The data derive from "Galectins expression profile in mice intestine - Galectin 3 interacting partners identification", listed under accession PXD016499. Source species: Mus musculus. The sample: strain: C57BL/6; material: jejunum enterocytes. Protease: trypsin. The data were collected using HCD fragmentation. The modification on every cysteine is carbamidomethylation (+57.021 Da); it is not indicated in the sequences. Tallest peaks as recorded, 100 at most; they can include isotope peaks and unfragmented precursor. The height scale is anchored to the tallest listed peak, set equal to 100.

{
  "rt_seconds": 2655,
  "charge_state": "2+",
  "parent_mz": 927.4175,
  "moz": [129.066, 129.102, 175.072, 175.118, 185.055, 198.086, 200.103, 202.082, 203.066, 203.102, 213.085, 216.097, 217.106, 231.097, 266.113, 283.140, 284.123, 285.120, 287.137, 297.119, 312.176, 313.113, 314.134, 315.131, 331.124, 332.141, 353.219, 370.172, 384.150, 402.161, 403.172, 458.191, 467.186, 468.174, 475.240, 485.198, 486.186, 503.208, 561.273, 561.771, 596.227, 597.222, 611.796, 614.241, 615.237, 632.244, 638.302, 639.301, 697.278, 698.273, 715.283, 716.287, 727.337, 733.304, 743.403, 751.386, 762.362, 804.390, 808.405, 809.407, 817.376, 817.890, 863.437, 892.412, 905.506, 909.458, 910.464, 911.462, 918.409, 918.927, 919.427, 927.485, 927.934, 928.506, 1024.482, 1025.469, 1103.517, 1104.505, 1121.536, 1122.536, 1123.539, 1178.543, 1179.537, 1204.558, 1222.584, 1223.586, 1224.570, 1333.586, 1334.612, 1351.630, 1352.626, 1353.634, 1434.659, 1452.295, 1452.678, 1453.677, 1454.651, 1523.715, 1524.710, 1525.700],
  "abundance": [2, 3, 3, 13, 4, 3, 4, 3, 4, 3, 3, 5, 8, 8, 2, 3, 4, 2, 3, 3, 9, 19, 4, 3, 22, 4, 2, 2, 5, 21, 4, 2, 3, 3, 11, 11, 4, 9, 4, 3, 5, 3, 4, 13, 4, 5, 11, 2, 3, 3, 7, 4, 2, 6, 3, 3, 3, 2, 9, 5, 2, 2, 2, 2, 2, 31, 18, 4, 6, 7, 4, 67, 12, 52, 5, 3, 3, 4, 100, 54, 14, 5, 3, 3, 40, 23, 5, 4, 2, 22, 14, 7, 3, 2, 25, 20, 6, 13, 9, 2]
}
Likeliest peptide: DSQATETPDTGLYYHR - firm
PTMs: none
Molecular formula: C79H116N22O30
Monoisotopic mass: 1852.8228 Da
Error: -1.3 ppm
Intensity explained: 72%
Backbone bonds with an ion: 14 of 15
Protein: Nucleobindin-1 (Nucb1, Q02819)
Specificity: one end was not made by the enzyme
Residues the ladder does not order: D1-S2
Assigned peaks: 175.12 y1, 312.18 y2, 475.24 y3, 638.30 y4, 751.39 y5, 808.41 y6, 909.46 y7, 1024.48 y8, 1121.54 y9, 561.27 y9²⁺, 1222.58 y10, 611.80 y10²⁺, 1351.63 y11, 1452.68 y12, 1523.72 y13, 762.36 y13²⁺, 203.07 b2, 331.12 b3, 402.16 b4, 503.21 b5, 632.24 b6, 733.30 b7, 1103.52 y9-H2O, 1104.51 y9-NH3, 1204.56 y10-H2O, 1334.61 y11-NH3, 1434.66 y12-H2O, 817.38 y14-H2O²⁺, 185.06 b2-H2O, 313.11 b3-H2O, 384.15 b4-H2O, 485.20 b5-H2O, 486.19 b5-NH3, 614.24 b6-H2O, 715.28 b7-H2O, 175.07 a2, 918.41 p-H2O²⁺, 198.09 int. SQ-H2O, 200.10 int. QA, 203.10 int. TE-CO, 213.09 int. PD, 216.10 int. SQ, 231.10 int. TE, 287.14 int. SQA, 314.13 int. TPD, 561.77 y9²⁺+i, 639.30 y4+i, 716.29 b7-H2O+i, 809.41 y6+i, 910.46 y7+i, 911.46 y7+2i, 1122.54 y9+i, 1123.54 y9+2i, 1223.59 y10+i, 1352.63 y11+i, 1353.63 y11+2i, 1453.68 y12+i, 1524.71 y13+i